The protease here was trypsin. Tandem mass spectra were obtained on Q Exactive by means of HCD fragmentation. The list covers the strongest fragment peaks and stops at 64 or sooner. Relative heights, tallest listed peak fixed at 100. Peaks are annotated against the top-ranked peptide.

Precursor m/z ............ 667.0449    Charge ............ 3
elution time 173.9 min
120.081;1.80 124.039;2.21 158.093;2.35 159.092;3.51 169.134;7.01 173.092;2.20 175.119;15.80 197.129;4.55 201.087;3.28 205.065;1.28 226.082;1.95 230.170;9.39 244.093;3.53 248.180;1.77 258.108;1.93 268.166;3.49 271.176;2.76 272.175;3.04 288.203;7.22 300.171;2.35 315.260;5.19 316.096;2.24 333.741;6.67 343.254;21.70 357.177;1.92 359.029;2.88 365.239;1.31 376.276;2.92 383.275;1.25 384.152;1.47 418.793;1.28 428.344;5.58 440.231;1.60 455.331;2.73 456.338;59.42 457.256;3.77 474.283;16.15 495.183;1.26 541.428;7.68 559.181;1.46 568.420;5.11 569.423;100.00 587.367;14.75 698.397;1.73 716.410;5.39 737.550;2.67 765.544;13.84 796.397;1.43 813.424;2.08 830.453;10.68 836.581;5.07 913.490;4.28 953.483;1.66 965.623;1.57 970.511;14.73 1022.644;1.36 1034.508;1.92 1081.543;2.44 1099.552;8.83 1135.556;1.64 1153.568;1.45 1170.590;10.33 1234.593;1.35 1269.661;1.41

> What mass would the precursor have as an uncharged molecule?
Result 1998.113 Da; calc: (m/z − 1.00728) × 3.

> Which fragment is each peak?
175.119 (y1) | 288.203 (y2) | 474.283 (y3) | 587.367 (y4) | 716.410 (y5) | 830.453 (y6) | 1034.508 (y8) | 1234.593 (y10) | 343.254 (b1) | 456.338 (b2) | 569.423 (b3) | 765.544 (b5) | 836.581 (b6) | 965.623 (b7) | 1022.644 (b8) | 158.093 (y1-NH3) | 271.176 (y2-NH3) | 457.256 (y3-NH3) | 698.397 (y5-H2O) | 813.424 (y6-NH3) | 913.490 (y7-CH4SO) | 970.511 (y8-CH4SO) | 1099.552 (y9-CH4SO) | 1170.590 (y10-CH4SO) | 1269.661 (y11-CH4SO) | 315.260 (a1) | 428.344 (a2) | 541.428 (a3) | 737.550 (a5) | 169.134 (internal-PV-CO) | 173.092 (internal-AE-CO) | 197.129 (internal-PV) | 201.087 (internal-AE) | 205.065 (internal-GM(+15.99)) | 226.082 (internal-NE-H2O) | 244.093 (internal-NE) | 258.108 (internal-AEG) | 268.166 (internal-PVA) | 272.175 (internal-IW-CO) | 300.171 (internal-IW) | 357.177 (internal-NEI) | 159.092 (imm(W)) | 230.170 (intact tag)

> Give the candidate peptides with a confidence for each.
(+229.16)-LLIPVAEGM(+15.99)NEIWLR
Probability: 99%
Alternatives: n/a

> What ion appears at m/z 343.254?
At m/z 343.254 the ion is b1, which denotes the first residue (L), charge 1+.

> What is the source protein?
Fermitin family homolog 2 (FERMT2, Q96AC1), residues 443 to 457.

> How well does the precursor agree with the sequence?
Computed m/z 667.0464, giving -2.3 ppm error.